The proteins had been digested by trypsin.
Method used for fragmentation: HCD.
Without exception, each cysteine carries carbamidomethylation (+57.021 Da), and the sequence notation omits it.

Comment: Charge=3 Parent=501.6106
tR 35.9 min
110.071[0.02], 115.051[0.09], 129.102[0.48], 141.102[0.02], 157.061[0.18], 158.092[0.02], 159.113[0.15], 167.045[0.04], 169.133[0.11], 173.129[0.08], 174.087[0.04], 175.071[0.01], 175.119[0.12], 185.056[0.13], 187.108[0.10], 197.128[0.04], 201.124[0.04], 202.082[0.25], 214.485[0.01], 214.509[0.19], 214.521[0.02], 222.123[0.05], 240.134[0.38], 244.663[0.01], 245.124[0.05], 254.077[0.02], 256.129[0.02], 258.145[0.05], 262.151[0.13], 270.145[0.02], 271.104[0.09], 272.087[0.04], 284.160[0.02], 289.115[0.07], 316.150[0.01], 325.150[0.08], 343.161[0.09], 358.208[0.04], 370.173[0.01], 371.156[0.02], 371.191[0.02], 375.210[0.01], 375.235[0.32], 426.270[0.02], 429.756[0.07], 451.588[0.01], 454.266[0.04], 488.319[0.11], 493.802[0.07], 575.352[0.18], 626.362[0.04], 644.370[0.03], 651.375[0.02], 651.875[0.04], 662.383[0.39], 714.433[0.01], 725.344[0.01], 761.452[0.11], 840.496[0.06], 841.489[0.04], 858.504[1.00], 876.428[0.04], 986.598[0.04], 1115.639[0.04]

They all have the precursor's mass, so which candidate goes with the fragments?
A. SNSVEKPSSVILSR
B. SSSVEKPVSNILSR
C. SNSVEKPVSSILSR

Candidate C.

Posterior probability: 99%
Peak annotations:
m/z 858.504: y8+
m/z 662.383: y6+
m/z 240.134: EK-H2O internal
m/z 375.235: y3+
m/z 202.082: b2+
m/z 157.061: SS-H2O internal
m/z 575.352: y5+
m/z 159.113: SV-CO internal
m/z 185.056: b2-NH3+
m/z 262.151: y2+
m/z 175.119: y1+
m/z 761.452: y7+
m/z 169.133: PV-CO internal
m/z 488.319: y4+
m/z 187.108: SV internal
m/z 271.104: b3-H2O+
m/z 173.129: SI-CO internal
m/z 429.756: y8++
m/z 493.802: y9++
m/z 289.115: b3+
m/z 840.496: y8-H2O+
m/z 258.145: EK internal
m/z 245.124: y2-NH3+
m/z 986.598: y9+
m/z 174.087: a2+
m/z 272.087: b3-NH3+
m/z 1115.639: y10+
m/z 454.266: VEKP internal
m/z 201.124: SI internal
m/z 358.208: y3-NH3+
m/z 197.128: PV internal
m/z 644.370: y6-H2O+
m/z 651.375: y12++
m/z 284.160: PVS internal
m/z 158.092: y1-NH3+
m/z 371.156: b4-NH3+
m/z 371.191: PVSS internal
m/z 244.663: y4++
m/z 175.071: SS internal
m/z 316.150: SVE internal
m/z 725.344: b7-NH3+
m/z 370.173: b4-H2O+